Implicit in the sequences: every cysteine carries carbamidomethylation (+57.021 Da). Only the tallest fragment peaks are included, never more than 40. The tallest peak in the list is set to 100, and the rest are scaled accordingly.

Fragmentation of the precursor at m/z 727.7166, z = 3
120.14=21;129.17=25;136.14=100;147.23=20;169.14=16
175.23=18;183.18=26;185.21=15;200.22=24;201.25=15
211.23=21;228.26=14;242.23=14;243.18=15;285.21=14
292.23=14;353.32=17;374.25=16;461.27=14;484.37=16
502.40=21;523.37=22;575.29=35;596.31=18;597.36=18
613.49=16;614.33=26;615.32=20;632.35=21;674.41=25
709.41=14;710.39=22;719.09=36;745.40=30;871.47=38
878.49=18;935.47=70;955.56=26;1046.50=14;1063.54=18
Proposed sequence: IGLNFSLPLYQGGM[+15.9949]VNSQVK (confident)
PTMs: oxidation on M14; Molecular formula: C98H157N25O29S; Share of listed intensity explained: 56%; Bonds covered: 11 of 19; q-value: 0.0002; Residues whose order the peaks leave open: I1-S6, P8-L9, G13-M14, Q18-V19
Annotated peaks: Y immonium at 136.14, y9 at 935.47, y13^2 at 719.09, y5 at 575.29, b7 at 745.40, b9 at 955.56, y1-H2O at 129.17, y6 at 674.41, y10-H2O^2 at 523.37, F immonium at 120.14, b6 at 632.35, y1 at 147.23, y10 at 1063.54, y8 at 878.49, y3 at 374.25, y4 at 461.27, y10-NH3 at 1046.50, y2-H2O at 228.26

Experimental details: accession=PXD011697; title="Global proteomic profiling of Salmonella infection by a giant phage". Taxon: Salmonella phage SPN3US. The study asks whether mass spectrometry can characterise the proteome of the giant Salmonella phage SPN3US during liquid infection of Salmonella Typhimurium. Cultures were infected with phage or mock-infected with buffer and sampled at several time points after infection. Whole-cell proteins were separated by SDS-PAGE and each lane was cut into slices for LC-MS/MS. Protease used: trypsin. Instrument: Orbitrap Fusion Lumos. The fragment scans are low resolution (about ±0.5 m/z).